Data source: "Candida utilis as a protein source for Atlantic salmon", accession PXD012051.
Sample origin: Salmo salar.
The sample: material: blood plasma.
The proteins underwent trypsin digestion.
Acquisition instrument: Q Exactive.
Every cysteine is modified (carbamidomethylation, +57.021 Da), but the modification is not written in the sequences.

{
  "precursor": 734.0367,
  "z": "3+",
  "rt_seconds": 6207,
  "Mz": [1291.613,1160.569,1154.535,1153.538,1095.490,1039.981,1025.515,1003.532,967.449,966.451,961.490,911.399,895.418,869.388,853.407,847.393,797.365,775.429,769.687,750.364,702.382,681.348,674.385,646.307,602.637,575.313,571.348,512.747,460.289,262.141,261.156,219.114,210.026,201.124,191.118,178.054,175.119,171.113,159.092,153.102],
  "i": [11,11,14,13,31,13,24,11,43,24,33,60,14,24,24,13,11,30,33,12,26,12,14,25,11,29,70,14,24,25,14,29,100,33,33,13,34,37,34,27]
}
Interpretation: [Gln->pyro-Glu]-QVRPM[Oxidation]ADNLQAQFMPLVDK
Estimated probability: 0.90
PTMs: cyclisation to pyroglutamate on the N-terminus and oxidation on M5 | Chemical formula: C96H154N26O29S2 | Monoisotopic mass: 2199.0816 Da | Matched intensity: 20% | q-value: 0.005 | Protein match: Type-4 ice-structuring protein LS-12 (AFP4, B9EPP5) | Organism: Salmo salar | Observed mass: 2199.088 Da
Assignments:
- y2, 262.141
- b9 2+, 512.747
- y5, 571.348
- y6, 702.382
- b7, 797.365
- b8, 911.399